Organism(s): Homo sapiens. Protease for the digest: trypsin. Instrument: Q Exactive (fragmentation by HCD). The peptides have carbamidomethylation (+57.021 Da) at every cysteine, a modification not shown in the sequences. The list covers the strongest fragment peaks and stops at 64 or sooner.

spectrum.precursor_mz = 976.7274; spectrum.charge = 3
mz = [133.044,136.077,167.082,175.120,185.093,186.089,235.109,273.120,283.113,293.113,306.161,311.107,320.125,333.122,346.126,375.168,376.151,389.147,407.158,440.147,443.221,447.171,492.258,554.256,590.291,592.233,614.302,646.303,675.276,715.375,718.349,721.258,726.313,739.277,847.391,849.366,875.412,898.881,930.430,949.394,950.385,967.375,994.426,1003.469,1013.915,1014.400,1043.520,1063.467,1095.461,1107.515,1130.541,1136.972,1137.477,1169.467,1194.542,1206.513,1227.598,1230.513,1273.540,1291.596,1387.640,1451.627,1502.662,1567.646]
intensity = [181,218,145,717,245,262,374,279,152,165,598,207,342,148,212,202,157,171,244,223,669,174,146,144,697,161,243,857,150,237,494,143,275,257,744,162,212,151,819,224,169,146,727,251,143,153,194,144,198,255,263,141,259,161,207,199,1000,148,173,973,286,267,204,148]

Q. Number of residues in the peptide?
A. 24 amino acid residues.

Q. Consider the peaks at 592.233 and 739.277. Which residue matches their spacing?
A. For a gap of 147.044, the match is methionine (M) with oxidation, with residue mass 147.035.

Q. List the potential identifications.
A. GDFSGQM[+15.9949]YETTEDCPSIM[+15.9949]EQFHMR, high, 99%

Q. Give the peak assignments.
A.
ion	m/z
Imm-C(cam)	133.044
Imm-Y	136.077
PS-H2O internal	167.082
y1	175.120
PS internal	185.093
GQ internal	186.089
FS internal	235.109
SGQ internal	273.120
M[+15.9949]Y-CO internal	283.113
YE internal	293.113
y2	306.161
M[+15.9949]Y internal	311.107
b3	320.125
GQM[+15.9949] internal	333.122
TED internal	346.126
b4-H2O	389.147
b4	407.158
M[+15.9949]YE internal	440.147
y3	443.221
TTED internal	447.171
y8^2	554.256
y4	590.291
b6	592.233
y10-CH4SO^2	614.302
y10^2	646.303
b7-CH4SO	675.276
y5	718.349
b7-H2O	721.258
y11^2	726.313
b7	739.277
y6	847.391
y14^2	898.881
y7-CH4SO	930.430
y15^2	949.394
y7	994.426
y16^2	1013.915
y8-CH4SO	1043.520
y17^2	1095.461
y8	1107.515
y9-CH4SO	1130.541
y9	1194.542
y10-CH4SO	1227.598
y10	1291.596
y11	1451.627
y12-CH4SO	1502.662

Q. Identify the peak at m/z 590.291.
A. Ion y4 is the peak at m/z 590.291: the last 4 residues (FHMR), charge 1+.

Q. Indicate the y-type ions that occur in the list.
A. y1, y2, y3, y4, y5, y6, y7, y8, y9, y10, y11, y14, y15, y16 and y17.